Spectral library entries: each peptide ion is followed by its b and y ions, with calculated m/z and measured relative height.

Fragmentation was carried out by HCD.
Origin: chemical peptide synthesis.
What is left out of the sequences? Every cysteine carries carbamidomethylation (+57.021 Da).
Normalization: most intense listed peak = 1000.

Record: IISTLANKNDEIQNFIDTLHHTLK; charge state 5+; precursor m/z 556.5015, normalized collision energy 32
- 1338.716 20 <y11>
- 1312.711 30 <b12>
- 1224.674 30 <y10>
- 1199.627 290 <b11>
- 1182.619 40 <y20^2>
- 1077.605 240 <y9>
- 1072.565 20 <b19^2>
- 1070.584 110 <b10>
- 969.489 40 <y16^2>
- 964.521 690 <y8>
- 851.444 30 <b15^2>
- 849.494 250 <y7>
- 840.434 20 <b22^3>
- 790.433 60 <y13^2>
- 751.054 50 <y19^3>
- 748.446 140 <y6>
- 733.891 100 <y12^2>
- 727.375 90 <y18^3>
- 720.888 30 <b13^2>
- 689.360 40 <y17^3>
- 669.862 650 <y11^2>
- 656.859 20 <b12^2>
- 635.362 490 <y5>
- 612.840 460 <y10^2>
- 600.317 200 <b11^2>
- 599.376 30 <b6>
- 570.305 20 <y14^3>
- 539.306 1000 <y9^2>
- 535.796 180 <b10^2>
- 528.339 140 <b5>
- 527.291 80 <y13^3>
- 498.303 490 <y4>
- 482.764 700 <y8^2>
- 425.251 260 <y7^2>
- 415.255 150 <b4>
- 408.896 30 <y10^3>
- 374.727 70 <y6^2>
- 361.245 250 <y3>
- 318.185 60 <y5^2>
- 314.207 100 <b3>
- 260.197 170 <y2>
- 227.175 800 <b2>
- 147.113 300 <y1>

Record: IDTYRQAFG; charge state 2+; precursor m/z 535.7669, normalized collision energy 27
- 957.442 730 <y8>
- 848.426 820 <b7>
- 842.416 1000 <y7>
- 777.389 110 <b6>
- 741.368 260 <y6>
- 649.330 60 <b5>
- 578.305 160 <y5>
- 498.251 100 <b8^2>
- 424.717 240 <b7^2>
- 422.203 40 <y4>
- 421.711 100 <y7^2>
- 389.198 60 <b6^2>
- 330.166 80 <b3>
- 294.145 30 <y3>
- 229.118 580 <b2>
- 223.108 730 <y2>

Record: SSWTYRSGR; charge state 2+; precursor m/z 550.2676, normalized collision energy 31
- 925.416 689 <b8>
- 781.363 345 <b6>
- 739.385 483 <y6>
- 638.337 241 <y5>
- 506.752 586 <y8^2>
- 475.274 69 <y4>
- 463.236 1000 <y7^2>
- 462.198 276 <b4>
- 370.196 345 <y6^2>
- 361.151 207 <b3>
- 319.672 207 <y5^2>
- 319.172 724 <y3>
- 232.140 276 <y2>
- 175.119 828 <y1>
- 175.071 517 <b2>

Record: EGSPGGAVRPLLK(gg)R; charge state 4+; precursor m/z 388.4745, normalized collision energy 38
- 740.478 520 <y5>
- 643.425 70 <y4>
- 639.394 80 <y11^2>
- 590.867 1000 <y10^2>
- 562.357 940 <y9^2>
- 533.846 770 <y8^2>
- 530.341 120 <y3>
- 498.327 210 <y7^2>
- 448.793 80 <y6^2>
- 417.257 110 <y2>
- 356.233 60 <y8^3>
- 274.103 40 <b3>
- 187.071 100 <b2>
- 175.119 510 <y1>

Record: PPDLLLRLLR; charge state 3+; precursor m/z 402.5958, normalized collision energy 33
- 670.472 10 <y5>
- 554.864 1000 <y9^2>
- 506.337 250 <y8^2>
- 448.824 600 <y7^2>
- 423.224 10 <b4>
- 401.287 50 <y3>
- 392.282 20 <y6^2>
- 335.740 20 <y5^2>
- 288.203 20 <y2>
- 175.119 230 <y1>

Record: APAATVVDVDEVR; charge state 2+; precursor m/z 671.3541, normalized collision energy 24
- 1173.611 330 <y11>
- 1102.574 310 <y10>
- 1068.521 40 <b11>
- 1031.537 680 <y9>
- 939.478 30 <b10>
- 930.489 520 <y8>
- 831.421 1000 <y7>
- 824.451 30 <b9>
- 732.352 490 <y6>
- 725.383 70 <b8>
- 635.836 620 <y12^2>
- 617.325 190 <y5>
- 610.356 120 <b7>
- 587.309 10 <y11^2>
- 518.257 100 <y4>
- 516.272 10 <y9^2>
- 511.287 300 <b6>
- 412.219 240 <b5>
- 403.230 90 <y3>
- 311.171 440 <b4>
- 274.187 130 <y2>
- 240.134 490 <b3>
- 175.119 50 <y1>
- 169.097 310 <b2>

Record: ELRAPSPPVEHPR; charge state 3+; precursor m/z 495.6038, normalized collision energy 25
- 1076.573 20 <b10>
- 947.531 10 <b9>
- 831.447 40 <y7>
- 734.394 620 <y6>
- 654.357 680 <b6>
- 637.342 250 <y5>
- 621.839 30 <y11^2>
- 607.320 30 <b11^2>
- 538.790 20 <b10^2>
- 538.273 190 <y4>
- 474.269 40 <b9^2>
- 470.272 20 <b4>
- 424.735 130 <b8^2>
- 416.227 1000 <y7^2>
- 409.231 100 <y3>
- 376.208 180 <b7^2>
- 367.701 120 <y6^2>
- 327.682 40 <b6^2>
- 319.174 10 <y5^2>
- 284.166 10 <b5^2>
- 272.172 70 <y2>
- 269.640 20 <y4^2>
- 205.119 20 <y3^2>

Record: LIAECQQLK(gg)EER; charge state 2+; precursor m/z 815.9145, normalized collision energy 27
- 1404.654 800 <y10>
- 1333.616 370 <y9>
- 1204.574 690 <y8>
- 1198.625 100 <b9>
- 1044.543 460 <y7>
- 956.487 60 <b8>
- 916.485 420 <y6>
- 843.403 120 <b7>
- 788.426 410 <y5>
- 759.372 220 <y11^2>
- 702.830 1000 <y10^2>
- 675.342 500 <y4>
- 667.312 170 <y9^2>
- 602.791 280 <y8^2>
- 433.204 430 <y3>
- 427.255 110 <b4>
- 304.162 210 <y2>
- 298.213 230 <b3>
- 227.175 470 <b2>
- 175.119 140 <y1>

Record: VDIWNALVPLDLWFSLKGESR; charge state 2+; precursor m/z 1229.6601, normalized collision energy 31
- 1945.054 30 <y17>
- 1831.011 60 <y16>
- 1759.974 100 <y15>
- 1646.890 190 <y14>
- 1547.822 1000 <y13>
- 1450.769 20 <y12>
- 1337.685 40 <y11>
- 1222.658 150 <y10>
- 1109.574 40 <y9>
- 923.495 40 <y8>
- 911.499 30 <b8>
- 823.949 20 <y14^2>
- 812.430 80 <b7>
- 776.426 40 <y7>
- 774.414 60 <y13^2>
- 699.346 140 <b6>
- 689.394 10 <y6>
- 628.309 20 <b5>
- 576.310 30 <y5>
- 514.266 30 <b4>
- 448.215 50 <y4>
- 328.187 40 <b3>
- 262.151 20 <y2>
- 175.119 20 <y1>